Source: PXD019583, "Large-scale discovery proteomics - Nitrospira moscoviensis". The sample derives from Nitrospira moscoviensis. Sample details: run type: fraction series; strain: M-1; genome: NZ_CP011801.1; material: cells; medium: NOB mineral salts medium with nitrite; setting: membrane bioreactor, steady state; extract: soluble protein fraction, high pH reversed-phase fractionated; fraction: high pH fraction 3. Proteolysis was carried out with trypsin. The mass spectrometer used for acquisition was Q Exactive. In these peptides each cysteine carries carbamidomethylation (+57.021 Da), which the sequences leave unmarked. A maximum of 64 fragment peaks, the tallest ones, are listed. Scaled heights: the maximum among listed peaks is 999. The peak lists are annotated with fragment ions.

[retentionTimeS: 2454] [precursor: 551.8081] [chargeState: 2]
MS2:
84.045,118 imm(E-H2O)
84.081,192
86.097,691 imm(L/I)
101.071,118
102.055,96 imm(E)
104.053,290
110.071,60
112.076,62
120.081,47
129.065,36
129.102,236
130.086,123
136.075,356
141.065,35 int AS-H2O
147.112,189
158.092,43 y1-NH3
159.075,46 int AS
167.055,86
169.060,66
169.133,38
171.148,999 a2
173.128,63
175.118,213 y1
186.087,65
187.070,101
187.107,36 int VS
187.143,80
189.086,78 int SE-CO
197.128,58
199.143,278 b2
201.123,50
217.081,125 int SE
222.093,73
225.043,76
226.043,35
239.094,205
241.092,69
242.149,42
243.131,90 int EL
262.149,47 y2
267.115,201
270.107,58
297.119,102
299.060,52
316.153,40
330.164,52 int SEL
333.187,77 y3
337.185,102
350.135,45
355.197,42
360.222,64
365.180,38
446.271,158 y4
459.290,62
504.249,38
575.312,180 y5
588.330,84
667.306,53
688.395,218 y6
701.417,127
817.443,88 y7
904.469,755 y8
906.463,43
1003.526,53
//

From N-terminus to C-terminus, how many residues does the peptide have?
10 amino acid residues.

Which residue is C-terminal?
R, arginine.

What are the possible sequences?
* VVSELELASR (0.99)